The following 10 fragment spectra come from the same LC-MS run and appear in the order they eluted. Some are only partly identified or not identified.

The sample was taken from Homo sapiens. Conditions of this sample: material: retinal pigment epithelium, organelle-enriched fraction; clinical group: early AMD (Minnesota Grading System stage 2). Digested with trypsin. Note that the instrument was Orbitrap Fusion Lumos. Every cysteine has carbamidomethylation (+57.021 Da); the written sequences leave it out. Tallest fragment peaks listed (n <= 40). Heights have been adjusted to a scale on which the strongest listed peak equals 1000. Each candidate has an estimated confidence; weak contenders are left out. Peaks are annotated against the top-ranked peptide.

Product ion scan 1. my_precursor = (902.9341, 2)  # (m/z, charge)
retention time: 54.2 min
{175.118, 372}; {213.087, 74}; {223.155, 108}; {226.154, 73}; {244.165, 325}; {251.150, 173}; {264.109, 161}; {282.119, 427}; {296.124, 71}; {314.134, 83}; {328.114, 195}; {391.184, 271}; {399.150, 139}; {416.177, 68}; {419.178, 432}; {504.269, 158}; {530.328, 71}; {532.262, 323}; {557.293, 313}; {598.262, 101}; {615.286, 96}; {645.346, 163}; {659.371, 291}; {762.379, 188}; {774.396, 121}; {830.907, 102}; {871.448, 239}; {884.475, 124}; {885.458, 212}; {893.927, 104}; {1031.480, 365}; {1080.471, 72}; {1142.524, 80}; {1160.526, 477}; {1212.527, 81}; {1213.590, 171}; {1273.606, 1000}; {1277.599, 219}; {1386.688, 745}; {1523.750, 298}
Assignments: 175.118 y1, 213.087 int. PD, 223.155 int. HL-CO, 251.150 int. HL, 264.109 b3-H2O, 282.119 b3, 391.184 a4, 419.178 b4, 504.269 a5, 530.328 y4, 532.262 b5, 645.346 b6, 659.371 y5, 762.379 y12++, 830.907 y13++, 871.448 y7, 893.927 p-H2O++, 1031.480 b9, 1160.526 y9, 1273.606 y10, 1386.688 y11, 1523.750 y12
Potential peptides:
1. SGHHLLECPDELIER, 0.99
Cleavages seen: 10 of 14
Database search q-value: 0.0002

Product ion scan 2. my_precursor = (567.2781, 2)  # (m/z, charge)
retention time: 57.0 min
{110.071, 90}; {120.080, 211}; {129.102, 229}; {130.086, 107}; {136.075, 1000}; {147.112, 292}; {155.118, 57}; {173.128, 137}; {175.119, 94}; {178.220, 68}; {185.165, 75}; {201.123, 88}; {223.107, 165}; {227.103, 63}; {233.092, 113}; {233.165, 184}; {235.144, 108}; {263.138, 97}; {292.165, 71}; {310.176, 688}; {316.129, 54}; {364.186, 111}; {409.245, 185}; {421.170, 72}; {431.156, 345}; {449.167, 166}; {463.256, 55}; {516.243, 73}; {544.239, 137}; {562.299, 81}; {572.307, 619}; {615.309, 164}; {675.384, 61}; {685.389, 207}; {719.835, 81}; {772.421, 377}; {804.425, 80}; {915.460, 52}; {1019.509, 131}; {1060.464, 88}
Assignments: 129.102 y1-H2O, 130.086 y1-NH3, 136.075 imm(Y), 147.112 y1, 173.128 int. SI-CO, 201.123 int. SI, 233.092 int. S(-h2o)Y, 235.144 int. YV-CO, 263.138 int. YV, 292.165 y2-H2O, 310.176 y2, 364.186 int. YSI, 409.245 y3, 421.170 a4, 431.156 b4-H2O, 449.167 b4, 463.256 int. SIYV, 544.239 b5-H2O, 572.307 y4, 685.389 y5, 772.421 y6
Potential peptides:
1. ES(-h2o)YSIYVYK, 0.60
2. E(-h2o)SYSIYVYK, 0.30
The peaks do not settle the modification site.

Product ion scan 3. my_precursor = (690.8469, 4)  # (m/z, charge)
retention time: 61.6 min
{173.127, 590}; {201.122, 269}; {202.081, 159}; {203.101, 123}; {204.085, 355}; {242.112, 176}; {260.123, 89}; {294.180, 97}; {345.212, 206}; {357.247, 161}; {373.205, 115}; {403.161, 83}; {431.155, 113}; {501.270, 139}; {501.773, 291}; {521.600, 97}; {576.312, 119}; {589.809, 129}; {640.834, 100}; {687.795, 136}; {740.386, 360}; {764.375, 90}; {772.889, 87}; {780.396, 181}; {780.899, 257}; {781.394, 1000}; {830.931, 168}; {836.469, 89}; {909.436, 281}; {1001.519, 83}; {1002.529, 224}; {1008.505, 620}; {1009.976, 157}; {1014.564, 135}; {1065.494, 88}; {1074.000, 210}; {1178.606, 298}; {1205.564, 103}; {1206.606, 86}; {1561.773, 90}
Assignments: 173.127 a2, 201.122 b2, 357.247 y3, 772.889 y13-NH3++, 781.394 y13++, 830.931 y14++, 1065.494 y19-NH3++, 1074.000 y19++, 1561.773 y13
Potential peptides:
1. SLLSNVEGDNAVPMQHNN(deam)RPTQPLK, 0.25
2. SLLSNVEGDNAVPMQHN(deam)NRPTQPLK, 0.20
3. SLLSNVEGDNAVPMQ(deam)HNNRPTQPLK, 0.05
The peaks do not settle the modification site.

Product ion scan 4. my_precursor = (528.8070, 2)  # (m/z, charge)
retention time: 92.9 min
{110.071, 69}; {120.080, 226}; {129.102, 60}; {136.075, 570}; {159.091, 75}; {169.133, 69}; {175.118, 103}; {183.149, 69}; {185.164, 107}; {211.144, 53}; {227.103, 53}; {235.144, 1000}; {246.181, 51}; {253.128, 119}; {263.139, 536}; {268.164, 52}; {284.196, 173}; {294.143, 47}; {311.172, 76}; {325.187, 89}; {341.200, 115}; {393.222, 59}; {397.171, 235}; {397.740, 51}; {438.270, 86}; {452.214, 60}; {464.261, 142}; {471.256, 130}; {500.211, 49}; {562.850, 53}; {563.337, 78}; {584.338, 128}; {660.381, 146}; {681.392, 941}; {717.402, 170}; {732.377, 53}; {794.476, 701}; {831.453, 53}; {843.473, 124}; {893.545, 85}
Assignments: 129.102 y1-H2O, 136.075 imm(Y), 183.149 int. LP-CO, 211.144 int. LP, 227.103 y2-NH3, 235.144 a2, 263.139 b2, 325.187 int. PLN, 341.200 y6++, 397.740 y7++, 438.270 y8-H2O++, 471.256 y4, 584.338 y5, 681.392 y6, 794.476 y7, 893.545 y8
Potential peptides:
1. YVLPLNID(-h2o)K, 0.90
Cleavages seen: 5 of 8
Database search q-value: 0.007

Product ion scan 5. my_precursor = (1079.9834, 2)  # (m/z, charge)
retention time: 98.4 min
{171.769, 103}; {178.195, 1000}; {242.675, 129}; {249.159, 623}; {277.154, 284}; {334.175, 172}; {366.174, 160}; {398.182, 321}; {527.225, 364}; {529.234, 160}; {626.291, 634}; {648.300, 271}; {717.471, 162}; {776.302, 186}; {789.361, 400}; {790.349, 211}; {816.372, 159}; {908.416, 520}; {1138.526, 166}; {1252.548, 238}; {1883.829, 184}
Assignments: 249.159 a2, 277.154 b2, 334.175 b3, 366.174 int. HEV, 398.182 int. PYH, 527.225 int. PYHE, 626.291 int. PYHEV, 648.300 y5, 776.302 b7-H2O, 789.361 int. PYHEVY, 908.416 y7, 1252.548 y10
Potential peptides:
1. IYGSEEDLCALPYHEVYT, 0.90
Cleavages seen: 5 of 17
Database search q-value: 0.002

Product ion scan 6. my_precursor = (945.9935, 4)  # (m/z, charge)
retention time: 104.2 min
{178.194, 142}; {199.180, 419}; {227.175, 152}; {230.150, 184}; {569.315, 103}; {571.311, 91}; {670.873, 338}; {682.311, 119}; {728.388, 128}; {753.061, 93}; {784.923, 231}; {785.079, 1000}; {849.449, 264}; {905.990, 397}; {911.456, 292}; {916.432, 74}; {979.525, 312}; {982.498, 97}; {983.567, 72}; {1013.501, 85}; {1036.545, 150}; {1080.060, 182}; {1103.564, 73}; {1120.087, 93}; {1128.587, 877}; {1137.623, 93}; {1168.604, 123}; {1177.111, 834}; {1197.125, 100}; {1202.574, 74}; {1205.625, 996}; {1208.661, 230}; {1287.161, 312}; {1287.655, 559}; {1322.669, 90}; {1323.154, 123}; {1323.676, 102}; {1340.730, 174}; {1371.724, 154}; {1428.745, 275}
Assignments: 199.180 a2, 227.175 b2, 230.150 int. TK, 569.315 b10++, 670.873 y13++, 682.311 int. PQNLND, 728.388 y14++, 784.923 y15++, 785.079 y22+++, 849.449 y16++, 905.990 y17++, 979.525 y18++, 1036.545 y19++, 1080.060 y20++, 1128.587 y21++, 1137.623 b10, 1168.604 y22-NH3++, 1177.111 y22++, 1205.625 y23++, 1208.661 b11, 1287.161 y24++, 1287.655 y24++ isotope, 1322.669 y25++, 1340.730 y13, 1371.724 b12, 1428.745 b13
Potential peptides:
1. LITKPQNLNDAYGPPSNFLEIDVSNPQTVGVGR(me)GR, 0.30

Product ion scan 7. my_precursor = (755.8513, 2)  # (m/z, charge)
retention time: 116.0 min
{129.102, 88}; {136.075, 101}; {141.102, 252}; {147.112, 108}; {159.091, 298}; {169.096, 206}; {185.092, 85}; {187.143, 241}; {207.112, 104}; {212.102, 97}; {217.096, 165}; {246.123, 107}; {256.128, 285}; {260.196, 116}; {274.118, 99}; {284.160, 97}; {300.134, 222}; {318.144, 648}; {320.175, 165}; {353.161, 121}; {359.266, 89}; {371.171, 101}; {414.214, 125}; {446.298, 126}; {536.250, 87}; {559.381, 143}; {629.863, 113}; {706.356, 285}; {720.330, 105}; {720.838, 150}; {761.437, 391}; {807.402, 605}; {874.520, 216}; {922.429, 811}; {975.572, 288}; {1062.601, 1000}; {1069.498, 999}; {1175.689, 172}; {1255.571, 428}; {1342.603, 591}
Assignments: 141.102 a2, 159.091 imm(W), 169.096 b2, 185.092 int. PS, 246.123 int. SW-CO, 256.128 b3, 274.118 int. SW, 320.175 y2, 353.161 int. PSW-H2O, 371.171 int. PSW, 536.250 y4, 706.356 y6, 720.330 y12++, 720.838 y12++ isotope, 807.402 y7, 922.429 y8, 1069.498 y9, 1255.571 y10, 1342.603 y11
Potential peptides:
1. APSWFDTGLSEMR(me), 0.75
2. APSWFDTGLSE(me)MR, 0.10
The peaks do not settle the modification site.

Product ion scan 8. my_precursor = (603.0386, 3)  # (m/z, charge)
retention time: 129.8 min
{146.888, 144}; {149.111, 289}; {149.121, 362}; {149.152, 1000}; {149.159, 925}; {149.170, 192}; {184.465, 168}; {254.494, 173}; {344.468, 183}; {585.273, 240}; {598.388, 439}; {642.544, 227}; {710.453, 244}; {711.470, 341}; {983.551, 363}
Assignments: 598.388 y5, 710.453 b6, 711.470 y6, 983.551 b9
Potential peptides:
1. VRVELLSGEILPILQK, 0.90
Cleavages seen: 4 of 15
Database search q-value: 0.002

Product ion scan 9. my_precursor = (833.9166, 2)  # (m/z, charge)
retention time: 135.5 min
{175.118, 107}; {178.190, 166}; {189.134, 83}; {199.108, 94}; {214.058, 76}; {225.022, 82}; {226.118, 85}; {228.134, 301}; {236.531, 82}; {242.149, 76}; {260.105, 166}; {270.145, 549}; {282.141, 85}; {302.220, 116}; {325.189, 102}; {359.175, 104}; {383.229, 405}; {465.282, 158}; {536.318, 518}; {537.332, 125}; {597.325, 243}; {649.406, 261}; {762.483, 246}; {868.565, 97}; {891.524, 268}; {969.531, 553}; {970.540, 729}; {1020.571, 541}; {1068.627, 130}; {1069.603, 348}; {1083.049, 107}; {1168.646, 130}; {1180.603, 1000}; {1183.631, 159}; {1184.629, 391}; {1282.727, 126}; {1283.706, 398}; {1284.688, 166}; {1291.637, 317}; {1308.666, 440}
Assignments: 189.134 y1, 228.134 b3, 260.105 int. MQ, 302.220 y2, 359.175 b4, 465.282 y3, 536.318 y4, 649.406 y5, 762.483 y6, 891.524 y7, 1020.571 y8, 1180.603 y9, 1291.637 y10-NH3, 1308.666 y10
Potential peptides:
1. GGLMQCEELIAYLR(me), 0.90
Cleavages seen: 11 of 13
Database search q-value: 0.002

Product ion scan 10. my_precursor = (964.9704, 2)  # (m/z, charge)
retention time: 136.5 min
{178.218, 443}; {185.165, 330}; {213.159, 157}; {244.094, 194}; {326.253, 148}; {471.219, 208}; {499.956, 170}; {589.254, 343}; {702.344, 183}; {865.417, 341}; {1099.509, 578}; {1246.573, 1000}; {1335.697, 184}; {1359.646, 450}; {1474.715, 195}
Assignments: 185.165 a2, 213.159 b2, 244.094 int. DQ, 471.219 int. DQNI, 589.254 y5, 702.344 y6, 865.417 y7, 1099.509 y9, 1246.573 y10, 1359.646 y11
Potential peptides:
1. LVDQNIFSFYLSRDPD, 0.90
Cleavages seen: 7 of 15
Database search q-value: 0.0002